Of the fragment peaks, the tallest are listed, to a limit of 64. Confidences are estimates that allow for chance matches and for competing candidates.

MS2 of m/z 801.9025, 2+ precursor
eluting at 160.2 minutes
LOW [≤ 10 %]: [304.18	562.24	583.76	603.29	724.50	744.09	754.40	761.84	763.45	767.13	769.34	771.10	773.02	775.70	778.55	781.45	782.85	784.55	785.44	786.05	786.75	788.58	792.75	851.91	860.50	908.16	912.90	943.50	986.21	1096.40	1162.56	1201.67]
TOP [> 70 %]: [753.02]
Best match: (+229.16)-IFLSGIT(+79.97)EEER
Confidence in the match: good
Next best: (+229.16)-IFLS(+79.97)GITEEER (speculative)
Calculated mass: 1601.7905 Da
Mass error: -0.0 ppm
Bonds covered: 2 of 10
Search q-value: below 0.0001
From protein: SH3 and multiple ankyrin repeat domains protein 2 (Shank2, Q80Z38)
Location: 479-489
Organism: Mus musculus
Order taken from the database: I1-T7, E10-R11
Fragment assignments under the best match: 304.18: y2, 562.24: y4, 753.02: parent-H3PO4++, 792.75: parent-H2O++, 943.50: b7-H3PO4, 1162.56: y10-H3PO4, 1201.67: b9-H3PO4

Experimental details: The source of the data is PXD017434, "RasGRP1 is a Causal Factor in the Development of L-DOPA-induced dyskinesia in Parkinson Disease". Sample source (organism): Mus musculus. Sample details: material: striatum; treatment: L-DOPA; extract: phosphopeptide enrichment (Fe-NTA). Proteolytic enzyme: trypsin. Instrument = Orbitrap Fusion; fragmentation = CID. Fragment masses are of low resolution, good to about 0.5 m/z.